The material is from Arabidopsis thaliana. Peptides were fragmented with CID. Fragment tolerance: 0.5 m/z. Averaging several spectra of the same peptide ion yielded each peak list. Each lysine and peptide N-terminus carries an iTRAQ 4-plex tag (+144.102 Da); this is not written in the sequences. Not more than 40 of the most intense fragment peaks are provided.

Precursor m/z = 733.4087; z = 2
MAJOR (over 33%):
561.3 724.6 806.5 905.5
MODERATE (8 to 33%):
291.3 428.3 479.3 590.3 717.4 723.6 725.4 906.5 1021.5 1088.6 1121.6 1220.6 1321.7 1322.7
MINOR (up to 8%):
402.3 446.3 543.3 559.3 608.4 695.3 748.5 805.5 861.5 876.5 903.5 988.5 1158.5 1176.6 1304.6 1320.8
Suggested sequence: TVTDVAQQTSK
Estimated confidence: 99%
Molecular formula: C56[13C]6H108N16[15N]2O22; Theoretical neutral mass: 1464.8028 Da; Intensity explained: 79%; Order not shown by the fragments: A6-Q8
Annotated peaks: 291.3 is y1, 479.3 is y3, 806.5 is y6, 905.5 is y7, 1121.6 is y9, 1220.6 is y10, 446.3 is b3, 561.3 is b4, 1088.6 is b9, 590.3 is y4-NH3, 717.4 is y5-H2O, 428.3 is b3-H2O, 543.3 is b4-H2O, 1158.5 is b10-NH3, 724.6 is precursor-H2O^2, 906.5 is y7 isotope